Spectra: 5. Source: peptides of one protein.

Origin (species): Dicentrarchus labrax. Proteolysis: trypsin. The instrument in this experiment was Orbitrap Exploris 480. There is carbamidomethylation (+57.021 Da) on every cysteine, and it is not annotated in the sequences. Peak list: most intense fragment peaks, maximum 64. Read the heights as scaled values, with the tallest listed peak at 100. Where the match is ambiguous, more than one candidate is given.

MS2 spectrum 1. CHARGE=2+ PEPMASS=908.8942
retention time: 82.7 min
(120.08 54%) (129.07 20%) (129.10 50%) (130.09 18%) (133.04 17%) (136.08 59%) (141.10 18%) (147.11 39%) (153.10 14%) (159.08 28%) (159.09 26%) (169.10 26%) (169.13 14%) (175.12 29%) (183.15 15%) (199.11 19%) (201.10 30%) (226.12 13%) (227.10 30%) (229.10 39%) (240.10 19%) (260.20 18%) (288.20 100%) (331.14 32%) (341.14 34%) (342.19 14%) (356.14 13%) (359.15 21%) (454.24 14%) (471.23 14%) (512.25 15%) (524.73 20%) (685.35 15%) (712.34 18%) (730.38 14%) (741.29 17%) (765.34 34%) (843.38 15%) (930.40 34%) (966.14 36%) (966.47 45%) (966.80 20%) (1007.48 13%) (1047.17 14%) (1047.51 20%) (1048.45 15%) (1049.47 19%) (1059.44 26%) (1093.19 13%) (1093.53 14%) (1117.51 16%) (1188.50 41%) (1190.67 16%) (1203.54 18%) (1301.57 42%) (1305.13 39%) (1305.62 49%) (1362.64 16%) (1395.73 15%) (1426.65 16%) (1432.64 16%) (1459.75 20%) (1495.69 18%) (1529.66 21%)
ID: TGEPMLQ(+0.98)ESMAEFSMK (99%)
Peaks accounted for: imm(F) at 120.08, y1-H2O at 129.10, y11 at 1301.57, y10 at 1188.50, y1 at 147.11, y13 2+ at 765.34, y8 at 930.40, b2 at 159.08, y9 at 1059.44, y13 at 1529.66, y6 at 712.34, y1-NH3 at 130.09, y12 at 1432.64, y4 at 512.25, y7 at 843.38, EPML internal at 471.23, PML internal at 342.19

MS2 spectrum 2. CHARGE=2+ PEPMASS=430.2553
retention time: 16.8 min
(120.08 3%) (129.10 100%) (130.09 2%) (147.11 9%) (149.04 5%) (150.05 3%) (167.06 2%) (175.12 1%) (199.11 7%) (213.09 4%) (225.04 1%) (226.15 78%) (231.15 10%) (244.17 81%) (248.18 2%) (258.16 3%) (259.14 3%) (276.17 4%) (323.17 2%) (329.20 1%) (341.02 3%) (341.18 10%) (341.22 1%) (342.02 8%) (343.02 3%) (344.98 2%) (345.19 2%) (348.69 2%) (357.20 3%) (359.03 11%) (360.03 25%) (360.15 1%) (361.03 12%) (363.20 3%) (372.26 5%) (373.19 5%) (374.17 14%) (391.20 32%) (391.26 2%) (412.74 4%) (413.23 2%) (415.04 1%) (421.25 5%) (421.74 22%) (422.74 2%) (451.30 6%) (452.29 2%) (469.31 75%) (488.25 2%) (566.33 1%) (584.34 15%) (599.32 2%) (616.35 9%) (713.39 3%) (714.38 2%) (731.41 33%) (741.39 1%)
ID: KFDPKPK (99%)
Peaks accounted for: y1-H2O at 129.10, y2 at 244.17, y2-H2O at 226.15, y4 at 469.31, y6 at 731.41, b3 at 391.20, p-NH3 2+ at 421.74, y5 at 584.34, b3-NH3 at 374.17, y1 at 147.11, b5 at 616.35, y4-H2O at 451.30, b3-H2O at 373.19, p-H2O 2+ at 421.25, y3 at 372.26, DP internal at 213.09, b2 at 276.17, imm(F) at 120.08, b2-NH3 at 259.14, b2-H2O at 258.16, b6 2+ at 357.20, b6 at 713.39, a3 at 363.20, b4 at 488.25, y1-NH3 at 130.09, y6-NH3 at 714.38, b6-NH3 2+ at 348.69, a2 at 248.18, b5-NH3 at 599.32, y5-H2O at 566.33, FDP internal at 360.15

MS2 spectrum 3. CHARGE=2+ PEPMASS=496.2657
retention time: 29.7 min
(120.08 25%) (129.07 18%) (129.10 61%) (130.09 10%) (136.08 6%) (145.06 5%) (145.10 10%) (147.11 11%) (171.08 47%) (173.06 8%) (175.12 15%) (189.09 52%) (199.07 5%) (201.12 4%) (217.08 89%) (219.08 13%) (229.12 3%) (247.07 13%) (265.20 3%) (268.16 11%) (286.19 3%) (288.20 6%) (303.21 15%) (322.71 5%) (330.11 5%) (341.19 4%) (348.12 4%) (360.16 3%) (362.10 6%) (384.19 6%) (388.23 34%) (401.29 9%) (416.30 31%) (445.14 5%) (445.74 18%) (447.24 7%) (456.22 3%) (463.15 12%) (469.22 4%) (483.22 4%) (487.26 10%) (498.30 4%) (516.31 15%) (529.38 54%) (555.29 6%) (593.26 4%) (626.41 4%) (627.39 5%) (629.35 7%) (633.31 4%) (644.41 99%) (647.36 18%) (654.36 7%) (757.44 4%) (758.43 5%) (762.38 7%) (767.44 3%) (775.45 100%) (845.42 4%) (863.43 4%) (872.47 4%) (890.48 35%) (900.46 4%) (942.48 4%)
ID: TDMDIIRK (99%)
Peaks accounted for: y6 at 775.45, y5 at 644.41, b2 at 217.08, y1-H2O at 129.10, y4 at 529.38, a2 at 189.09, y7 at 890.48, y6 2+ at 388.23, y3 at 416.30, y7 2+ at 445.74, y2 at 303.21, DM-CO internal at 219.08, DM internal at 247.07, b4 at 463.15, y1 at 147.11, p-H2O 2+ at 487.26, y1-NH3 at 130.09, DMD internal at 362.10, b3-H2O at 330.11, y5 2+ at 322.71, b4-H2O at 445.14, b2-H2O at 199.07, DI-CO internal at 201.12, y6-H2O at 757.44, b7 at 845.42, b3 at 348.12, y7-H2O at 872.47, DIIR internal at 498.30, y4 2+ at 265.20, DI internal at 229.12, MDI internal at 360.16, y2-NH3 at 286.19

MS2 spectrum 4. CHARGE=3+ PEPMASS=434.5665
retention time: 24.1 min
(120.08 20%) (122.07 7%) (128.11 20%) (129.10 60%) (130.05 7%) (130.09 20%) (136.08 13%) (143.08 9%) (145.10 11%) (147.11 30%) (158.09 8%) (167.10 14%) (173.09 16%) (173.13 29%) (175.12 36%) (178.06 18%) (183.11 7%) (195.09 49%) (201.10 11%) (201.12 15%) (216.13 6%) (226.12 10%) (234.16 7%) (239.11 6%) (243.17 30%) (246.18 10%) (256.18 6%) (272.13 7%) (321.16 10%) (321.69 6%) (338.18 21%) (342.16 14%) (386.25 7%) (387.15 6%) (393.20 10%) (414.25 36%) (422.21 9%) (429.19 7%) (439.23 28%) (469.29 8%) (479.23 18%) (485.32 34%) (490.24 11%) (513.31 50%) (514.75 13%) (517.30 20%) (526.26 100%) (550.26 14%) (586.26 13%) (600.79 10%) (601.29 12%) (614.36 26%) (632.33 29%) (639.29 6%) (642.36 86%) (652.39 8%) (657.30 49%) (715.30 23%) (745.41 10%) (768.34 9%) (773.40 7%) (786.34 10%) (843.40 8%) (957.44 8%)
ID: GHFSKLN(+0.98)GDVVK (99%)
Peaks accounted for: y1-H2O at 129.10, b2 at 195.09, y1 at 147.11, y3 2+ at 173.13, y6 at 632.33, imm(F) at 120.08, y5 at 517.30, y1-NH3 at 130.09, b9 2+ at 479.23, a2 at 167.10, b3 at 342.16, b7 2+ at 393.20, y7 at 745.41, y2 at 246.18, b9 at 957.44, GDV internal at 272.13, b4 at 429.19, N(+0.98)GDV internal at 387.15

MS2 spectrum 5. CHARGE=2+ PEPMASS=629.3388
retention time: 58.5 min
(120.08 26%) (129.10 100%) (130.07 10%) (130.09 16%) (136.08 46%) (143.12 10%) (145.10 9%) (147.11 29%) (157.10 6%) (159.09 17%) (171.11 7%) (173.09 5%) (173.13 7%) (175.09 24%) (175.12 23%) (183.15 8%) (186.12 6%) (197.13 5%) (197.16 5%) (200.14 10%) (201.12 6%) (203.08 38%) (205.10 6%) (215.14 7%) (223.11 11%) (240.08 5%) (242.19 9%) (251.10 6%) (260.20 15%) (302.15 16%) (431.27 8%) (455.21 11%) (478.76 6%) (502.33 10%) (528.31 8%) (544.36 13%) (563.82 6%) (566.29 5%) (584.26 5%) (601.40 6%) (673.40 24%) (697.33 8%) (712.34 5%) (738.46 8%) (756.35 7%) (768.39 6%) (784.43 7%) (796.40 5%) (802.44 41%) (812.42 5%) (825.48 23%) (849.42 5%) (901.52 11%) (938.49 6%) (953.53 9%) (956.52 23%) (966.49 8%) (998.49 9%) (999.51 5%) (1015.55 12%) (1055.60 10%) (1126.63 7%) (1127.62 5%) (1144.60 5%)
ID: MAVMSHVIELK (99%)
Peaks accounted for: y1-H2O at 129.10, b2 at 203.08, y1 at 147.11, a2 at 175.09, y8 at 956.52, y7 at 825.48, b3 at 302.15, y1-NH3 at 130.09, y2 at 260.20, VMSH internal at 455.21, y9 at 1055.60, y4 at 502.33, b9 at 998.49, y2-H2O at 242.19, y6 at 738.46, y9 2+ at 528.31, b7 at 756.35, y10 at 1126.63, y10 2+ at 563.82, y5 at 601.40, y8 2+ at 478.76

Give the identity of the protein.
Serpin peptidase inhibitor, clade G (C1 inhibitor), member 1 (serping1, A0A8C4IUI1).

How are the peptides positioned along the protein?
TDMDIIRK (93-100), TGEPMLQESMAEFSMK (234-249), KFDPKPK (401-407), GHFSKLNGDVVK (409-420), MAVMSHVIELK (430-440).

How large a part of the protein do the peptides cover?
Covered: 54 of 598 residues = 9%.